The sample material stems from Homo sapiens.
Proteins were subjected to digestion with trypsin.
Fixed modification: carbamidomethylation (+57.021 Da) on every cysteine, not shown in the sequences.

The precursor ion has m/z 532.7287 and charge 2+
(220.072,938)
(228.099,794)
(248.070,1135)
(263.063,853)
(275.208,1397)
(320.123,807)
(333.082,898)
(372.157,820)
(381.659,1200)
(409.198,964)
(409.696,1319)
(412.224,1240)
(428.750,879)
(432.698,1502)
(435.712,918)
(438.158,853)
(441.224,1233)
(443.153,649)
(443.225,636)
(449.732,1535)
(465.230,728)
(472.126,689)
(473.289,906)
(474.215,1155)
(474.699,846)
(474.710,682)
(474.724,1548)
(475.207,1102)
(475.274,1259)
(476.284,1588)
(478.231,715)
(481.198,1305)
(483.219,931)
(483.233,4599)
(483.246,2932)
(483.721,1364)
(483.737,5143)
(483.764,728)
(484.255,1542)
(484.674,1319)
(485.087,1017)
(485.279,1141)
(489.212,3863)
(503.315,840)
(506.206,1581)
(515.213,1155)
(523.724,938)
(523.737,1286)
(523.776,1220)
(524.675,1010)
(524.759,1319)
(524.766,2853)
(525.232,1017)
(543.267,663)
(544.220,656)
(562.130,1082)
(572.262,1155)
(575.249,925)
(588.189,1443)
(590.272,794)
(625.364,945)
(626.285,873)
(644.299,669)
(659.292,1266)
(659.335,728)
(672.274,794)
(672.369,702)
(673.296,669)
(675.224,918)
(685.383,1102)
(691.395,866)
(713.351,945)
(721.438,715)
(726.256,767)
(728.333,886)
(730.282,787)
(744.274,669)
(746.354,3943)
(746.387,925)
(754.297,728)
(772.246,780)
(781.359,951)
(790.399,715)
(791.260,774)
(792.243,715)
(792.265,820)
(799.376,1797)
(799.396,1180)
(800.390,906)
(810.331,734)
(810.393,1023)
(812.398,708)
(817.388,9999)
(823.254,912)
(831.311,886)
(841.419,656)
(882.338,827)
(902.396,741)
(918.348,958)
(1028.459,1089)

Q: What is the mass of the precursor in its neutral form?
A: 1063.443 Da [(m/z − 1.00728) × 2].

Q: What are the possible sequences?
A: SCAY(+79.97)LDKK, probability 0.99

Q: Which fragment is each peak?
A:
- 275.208: y2
- 503.315: y4
- 746.354: y5
- 817.388: y6
- 409.198: y6(2+)
- 489.212: y7(2+)
- 248.070: b2
- 562.130: b4
- 675.224: b5
- 918.348: b7
- 728.333: y5-18
- 799.376: y6-18
- 772.246: b6-18
- 220.072: a2
- 483.737: parent-98(2+)
- 523.724: parent-18(2+)
- 588.189: internal CAY(+79.97)L

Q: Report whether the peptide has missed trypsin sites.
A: The peptide has 1, after K7.

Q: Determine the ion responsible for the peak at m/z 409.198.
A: At m/z 409.198: y6(2+), corresponding to the last 6 residues (AYLDKK), charge 2+.

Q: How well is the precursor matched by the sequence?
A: The theoretical value, m/z 532.7278, yields a relative error of +1.8 ppm.